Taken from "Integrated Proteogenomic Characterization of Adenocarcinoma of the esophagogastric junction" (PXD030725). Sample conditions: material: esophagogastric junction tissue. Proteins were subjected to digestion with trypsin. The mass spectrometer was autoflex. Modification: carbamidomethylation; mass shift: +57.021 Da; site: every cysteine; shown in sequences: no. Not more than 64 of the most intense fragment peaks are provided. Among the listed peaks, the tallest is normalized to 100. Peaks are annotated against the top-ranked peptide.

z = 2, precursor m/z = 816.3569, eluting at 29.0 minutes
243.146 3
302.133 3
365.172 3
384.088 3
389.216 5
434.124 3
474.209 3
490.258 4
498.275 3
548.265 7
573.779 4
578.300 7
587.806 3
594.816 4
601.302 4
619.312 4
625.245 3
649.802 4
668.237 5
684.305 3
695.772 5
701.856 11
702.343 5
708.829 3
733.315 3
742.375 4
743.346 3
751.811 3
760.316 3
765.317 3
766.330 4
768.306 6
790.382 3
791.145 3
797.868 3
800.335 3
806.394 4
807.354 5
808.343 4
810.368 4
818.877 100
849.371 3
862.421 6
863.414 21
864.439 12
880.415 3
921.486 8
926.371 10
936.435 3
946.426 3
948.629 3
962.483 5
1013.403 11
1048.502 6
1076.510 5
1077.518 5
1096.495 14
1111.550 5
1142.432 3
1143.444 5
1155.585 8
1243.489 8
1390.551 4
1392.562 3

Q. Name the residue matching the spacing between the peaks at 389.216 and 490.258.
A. The gap is 101.042, which matches threonine (T), residue mass 101.048.

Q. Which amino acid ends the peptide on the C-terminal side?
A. Lysine (K)

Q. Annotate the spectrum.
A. y9 (1013.403), y8 (926.371), y11 (1243.489), y5 (548.265), y12(2+) (695.772), parent-H2O(2+) (807.354), b3 (389.216), b5-H2O (601.302), y12 (1390.551), b4 (490.258), b5 (619.312), y7 (766.330), y10 (1142.432)

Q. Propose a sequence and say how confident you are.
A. IQFTESCSMDQSAK
P(correct): 99%

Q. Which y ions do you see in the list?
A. y5, y7, y8, y9, y10, y11 and y12.

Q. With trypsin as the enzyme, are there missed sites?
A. None present.

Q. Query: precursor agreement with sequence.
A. Compared with the calculated m/z (816.3556), the error amounts to +1.6 ppm.